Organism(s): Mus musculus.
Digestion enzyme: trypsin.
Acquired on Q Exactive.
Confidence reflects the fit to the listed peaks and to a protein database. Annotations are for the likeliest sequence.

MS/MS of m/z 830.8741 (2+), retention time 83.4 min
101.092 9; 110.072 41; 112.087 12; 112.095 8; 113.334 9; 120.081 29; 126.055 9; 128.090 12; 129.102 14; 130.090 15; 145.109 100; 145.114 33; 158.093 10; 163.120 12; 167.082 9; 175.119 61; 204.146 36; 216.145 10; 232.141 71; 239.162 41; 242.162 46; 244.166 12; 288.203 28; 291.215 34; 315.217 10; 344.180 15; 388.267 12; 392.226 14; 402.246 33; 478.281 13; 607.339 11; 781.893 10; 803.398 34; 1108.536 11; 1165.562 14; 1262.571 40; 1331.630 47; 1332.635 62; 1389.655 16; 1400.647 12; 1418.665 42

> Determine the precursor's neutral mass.
Taking the proton mass 1.00728 off the m/z and then multiplying by 2 gives 1659.734 Da.

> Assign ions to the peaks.
175.119 [y1], 288.203 [y2], 402.246 [y3], 803.398 [y7], 1108.536 [y10], 1165.562 [y11], 232.141 [b1], 158.093 [y1-NH3], 1331.630 [y13-H3PO4], 204.146 [a1], 781.893 [parent-H3PO4++], 112.087 [Imm-R-NH3], 120.081 [Imm-F], 145.109 [intact tag], 1332.635 [y13-H3PO4 isotope]

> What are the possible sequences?
(itraq4)-SPS(ph)GSAFGSQENLR (confidence 98%)

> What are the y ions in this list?
y1, y2, y3, y7, y10 and y11.

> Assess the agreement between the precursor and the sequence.
The expected m/z is 830.8761, making the error -2.4 ppm.